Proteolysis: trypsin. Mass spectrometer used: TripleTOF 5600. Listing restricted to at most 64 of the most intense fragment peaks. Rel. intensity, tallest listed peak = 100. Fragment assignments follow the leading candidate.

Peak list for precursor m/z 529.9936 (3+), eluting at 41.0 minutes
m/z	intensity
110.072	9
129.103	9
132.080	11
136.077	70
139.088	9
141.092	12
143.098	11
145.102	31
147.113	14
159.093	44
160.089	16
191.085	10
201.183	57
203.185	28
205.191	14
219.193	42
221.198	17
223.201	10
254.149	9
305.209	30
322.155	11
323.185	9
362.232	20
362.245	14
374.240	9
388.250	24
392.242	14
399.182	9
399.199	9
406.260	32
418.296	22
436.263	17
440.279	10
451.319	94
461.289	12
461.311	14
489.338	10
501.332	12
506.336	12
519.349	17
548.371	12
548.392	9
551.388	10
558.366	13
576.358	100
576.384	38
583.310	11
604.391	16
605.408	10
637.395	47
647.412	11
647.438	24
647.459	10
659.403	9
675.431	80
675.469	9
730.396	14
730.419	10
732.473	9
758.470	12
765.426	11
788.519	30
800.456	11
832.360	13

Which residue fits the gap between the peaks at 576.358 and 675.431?
The residue matching the gap of 99.073 is valine (V), residue mass 99.068.

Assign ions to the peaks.
451.319 → y1
637.395 → y2
800.456 → y3
406.260 → b1
519.349 → b2
576.358 → b3
675.431 → b4
788.519 → b5
501.332 → b2-18
558.366 → b3-18
548.371 → a3
647.438 → a4
136.077 → immonium Y
159.093 → immonium W
305.209 → intact tag

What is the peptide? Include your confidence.
(+304.21)-TLGVLYWK(+304.21)
Assignment confidence: 0.99

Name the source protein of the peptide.
Acireductone dioxygenase (Adi1, Q99JT9), residues 33 to 40.

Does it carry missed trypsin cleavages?
The peptide contains none.

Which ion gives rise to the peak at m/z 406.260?
Peak m/z 406.260 -> b1: the first residue (T), charge 1+.